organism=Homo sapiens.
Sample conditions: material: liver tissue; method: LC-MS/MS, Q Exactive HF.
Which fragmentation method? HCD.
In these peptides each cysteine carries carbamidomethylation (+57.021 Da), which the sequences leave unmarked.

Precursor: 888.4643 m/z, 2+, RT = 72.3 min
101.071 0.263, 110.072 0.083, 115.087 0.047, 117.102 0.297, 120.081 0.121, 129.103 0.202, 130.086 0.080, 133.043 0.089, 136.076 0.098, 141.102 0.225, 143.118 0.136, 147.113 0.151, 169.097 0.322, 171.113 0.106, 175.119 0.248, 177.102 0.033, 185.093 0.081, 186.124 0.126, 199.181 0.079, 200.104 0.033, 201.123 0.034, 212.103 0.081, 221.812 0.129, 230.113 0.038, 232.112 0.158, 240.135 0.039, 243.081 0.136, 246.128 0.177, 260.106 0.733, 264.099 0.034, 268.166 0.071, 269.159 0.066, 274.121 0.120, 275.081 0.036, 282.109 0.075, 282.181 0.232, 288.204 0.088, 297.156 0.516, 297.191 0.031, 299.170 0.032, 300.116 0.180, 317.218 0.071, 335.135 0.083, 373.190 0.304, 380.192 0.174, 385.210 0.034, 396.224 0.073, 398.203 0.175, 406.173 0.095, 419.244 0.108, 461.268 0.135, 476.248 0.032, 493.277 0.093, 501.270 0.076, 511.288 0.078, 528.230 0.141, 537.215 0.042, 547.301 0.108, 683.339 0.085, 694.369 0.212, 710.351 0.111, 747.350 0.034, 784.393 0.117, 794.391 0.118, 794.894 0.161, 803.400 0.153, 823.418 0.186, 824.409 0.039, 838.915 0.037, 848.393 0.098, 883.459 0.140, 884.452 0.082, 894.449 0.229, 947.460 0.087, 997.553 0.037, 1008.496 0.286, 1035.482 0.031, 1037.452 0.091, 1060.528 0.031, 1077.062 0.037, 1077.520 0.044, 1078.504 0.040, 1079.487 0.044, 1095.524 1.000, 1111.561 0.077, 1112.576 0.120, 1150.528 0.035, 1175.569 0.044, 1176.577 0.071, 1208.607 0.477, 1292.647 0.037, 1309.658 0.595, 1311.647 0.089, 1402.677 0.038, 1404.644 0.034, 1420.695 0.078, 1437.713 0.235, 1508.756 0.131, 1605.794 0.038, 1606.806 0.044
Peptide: VAPAQTLSNAEFQMLR
Match probability: 0.90
Alternative assignments: nothing close
Calculated monoisotopic mass: 1774.9036 Da
Mass error: +5.9 ppm
Intensity explained: 48%
Cleavages seen: 14 of 15
From protein: Carbamoyl-phosphate synthase [ammonia], mitochondrial (CPS1, P31327)
Protein positions: 666-681
Protein's organism: Homo sapiens
Residues whose order the peaks leave open: V1-A2
Ion assignments:
m/z 101.071: immonium Q
m/z 120.081: immonium F
m/z 143.118: a2+
m/z 171.113: b2+
m/z 175.119: y1+
m/z 240.135: int(APA)
m/z 268.166: b3+
m/z 288.204: y2+
m/z 297.156: int(PAQ)
m/z 373.190: int(QML)
m/z 398.203: int(PAQT)
m/z 419.244: y3+
m/z 511.288: int(PAQTL)
m/z 547.301: y4+
m/z 694.369: y5+
m/z 710.351: y12-H2O++
m/z 794.894: y14-NH3++
m/z 803.400: y14++
m/z 823.418: y6+
m/z 894.449: y7+
m/z 1008.496: y8+
m/z 1077.520: y9-H2O+
m/z 1078.504: y9-NH3+
m/z 1095.524: y9+
m/z 1208.607: y10+
m/z 1309.658: y11+
m/z 1420.695: y12-NH3+
m/z 1437.713: y12+
m/z 1508.756: y13+
m/z 1605.794: y14+
m/z 1606.806: y14+ isotope